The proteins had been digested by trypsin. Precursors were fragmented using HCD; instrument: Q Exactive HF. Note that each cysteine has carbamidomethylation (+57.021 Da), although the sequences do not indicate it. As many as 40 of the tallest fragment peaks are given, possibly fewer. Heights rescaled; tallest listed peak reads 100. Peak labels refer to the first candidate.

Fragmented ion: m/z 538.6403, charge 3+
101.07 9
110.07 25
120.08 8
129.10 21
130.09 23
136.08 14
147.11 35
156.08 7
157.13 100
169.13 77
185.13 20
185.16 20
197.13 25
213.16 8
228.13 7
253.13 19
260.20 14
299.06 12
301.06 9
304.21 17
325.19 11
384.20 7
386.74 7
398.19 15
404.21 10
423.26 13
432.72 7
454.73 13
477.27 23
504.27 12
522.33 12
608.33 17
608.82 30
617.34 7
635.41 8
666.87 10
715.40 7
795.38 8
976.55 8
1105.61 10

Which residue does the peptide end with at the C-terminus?
K (lysine).

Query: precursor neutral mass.
By the relation M = (m/z − 1.00728) × 3, M is 1612.899 Da.

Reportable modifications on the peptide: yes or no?
None.

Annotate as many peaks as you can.
147.11 -> y1, 260.20 -> y2, 423.26 -> y3, 522.33 -> y4, 635.41 -> y5, 386.74 -> y6^2, 976.55 -> y8, 1105.61 -> y9, 617.34 -> y10^2, 666.87 -> y11^2, 715.40 -> y12^2, 477.27 -> y12^3, 185.13 -> b2, 129.10 -> y1-H2O, 130.09 -> y1-NH3, 608.33 -> y10-H2O^2, 608.82 -> y10-NH3^2, 157.13 -> a2, 169.13 -> int(PV-CO), 185.16 -> int(IV-CO), 197.13 -> int(PV), 213.16 -> int(IV), 228.13 -> int(VQ), 325.19 -> int(PVQ), 101.07 -> immonium Q, 110.07 -> immonium H, 120.08 -> immonium F, 136.08 -> immonium Y

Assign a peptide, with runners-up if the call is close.
1. AIPVQEGFHIVYLK 99%